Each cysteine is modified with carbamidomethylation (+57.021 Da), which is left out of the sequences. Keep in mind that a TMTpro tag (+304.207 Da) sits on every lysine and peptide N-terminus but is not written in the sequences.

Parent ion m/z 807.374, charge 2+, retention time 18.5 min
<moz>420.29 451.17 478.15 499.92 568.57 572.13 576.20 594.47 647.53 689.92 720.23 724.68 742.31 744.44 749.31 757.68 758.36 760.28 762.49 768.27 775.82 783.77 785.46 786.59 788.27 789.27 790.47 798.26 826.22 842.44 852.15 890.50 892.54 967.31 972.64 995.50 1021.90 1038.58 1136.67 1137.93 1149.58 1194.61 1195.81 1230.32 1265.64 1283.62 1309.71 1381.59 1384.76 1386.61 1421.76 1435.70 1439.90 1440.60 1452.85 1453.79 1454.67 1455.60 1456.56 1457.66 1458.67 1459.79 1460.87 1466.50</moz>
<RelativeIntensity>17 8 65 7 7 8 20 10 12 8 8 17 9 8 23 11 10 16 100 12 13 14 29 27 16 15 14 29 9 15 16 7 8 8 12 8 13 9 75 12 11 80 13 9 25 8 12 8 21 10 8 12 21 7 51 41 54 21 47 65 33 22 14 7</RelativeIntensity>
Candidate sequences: {"DINDQMDESSR": 0.99}
Mods: only the fixed ones | Elemental formula: C57[13C]7H105N17[15N]2O27S | Calculated monoisotopic mass: 1612.7324 Da | Share of listed intensity explained: 34%
Identified fragments:
420.29: b1
478.15: y4
647.53: b3
744.44: b4-H2O
762.49: b4
798.26: parent-H2O^2+
890.50: b5
967.31: y8
1136.67: b7
1194.61: y10
1265.64: b8
1421.76: b10-H2O
1439.90: b10

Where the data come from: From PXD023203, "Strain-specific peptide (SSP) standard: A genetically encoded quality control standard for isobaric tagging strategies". The sample material stems from Mus musculus. Conditions of this sample: material: liver; mixed channels: liver from 8 mouse strains (129S1/SvImJ, A/J, C57BL/6J, CAST/EiJ, NOD/ShiLtJ, NZO/HlLtJ, PWK/PhJ, WSB/EiJ). Cleavage enzyme: trypsin. For these measurements the instrument was Orbitrap Eclipse and fragmentation was done by CID. Fragment tolerance: 0.5 m/z.